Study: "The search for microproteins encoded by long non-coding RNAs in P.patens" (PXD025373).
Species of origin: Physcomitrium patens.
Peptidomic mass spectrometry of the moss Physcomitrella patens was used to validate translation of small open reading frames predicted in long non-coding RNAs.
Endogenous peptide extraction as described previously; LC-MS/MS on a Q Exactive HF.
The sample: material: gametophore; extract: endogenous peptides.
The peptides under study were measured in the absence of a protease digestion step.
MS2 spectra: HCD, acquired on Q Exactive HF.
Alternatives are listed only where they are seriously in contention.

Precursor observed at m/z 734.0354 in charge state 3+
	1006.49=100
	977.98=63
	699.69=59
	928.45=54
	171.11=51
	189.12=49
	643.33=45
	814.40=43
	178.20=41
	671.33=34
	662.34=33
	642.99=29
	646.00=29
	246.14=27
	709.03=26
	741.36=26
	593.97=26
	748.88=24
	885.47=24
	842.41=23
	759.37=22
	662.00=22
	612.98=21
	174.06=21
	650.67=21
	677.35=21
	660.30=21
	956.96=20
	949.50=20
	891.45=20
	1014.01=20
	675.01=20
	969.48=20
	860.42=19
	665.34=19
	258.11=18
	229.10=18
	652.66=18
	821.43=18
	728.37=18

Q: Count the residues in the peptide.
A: 20 amino acid residues.

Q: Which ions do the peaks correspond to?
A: [(171.11, "y2-H2O"), (174.06, "b1"), (189.12, "y2"), (229.10, "internal MP"), (246.14, "y3"), (258.11, "internal EQ"), (660.30, "b5"), (662.34, "y13-NH3++"), (728.37, "precursor-NH3+++"), (741.36, "b6-H2O"), (748.88, "b13++"), (759.37, "b6"), (814.40, "b14++"), (821.43, "y16++"), (842.41, "b7-H2O"), (860.42, "b7"), (885.47, "y17++"), (928.45, "b16++"), (949.50, "y18++"), (977.98, "b17++"), (1006.49, "b18++")]

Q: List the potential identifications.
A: [Acetyl]-MEQKTVTLNSGHKMPMVGLG, probability 99%

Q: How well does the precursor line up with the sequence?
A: -0.3 ppm, based on a calculated m/z of 734.0356.

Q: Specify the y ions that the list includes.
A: y2, y3, y16, y17 and y18.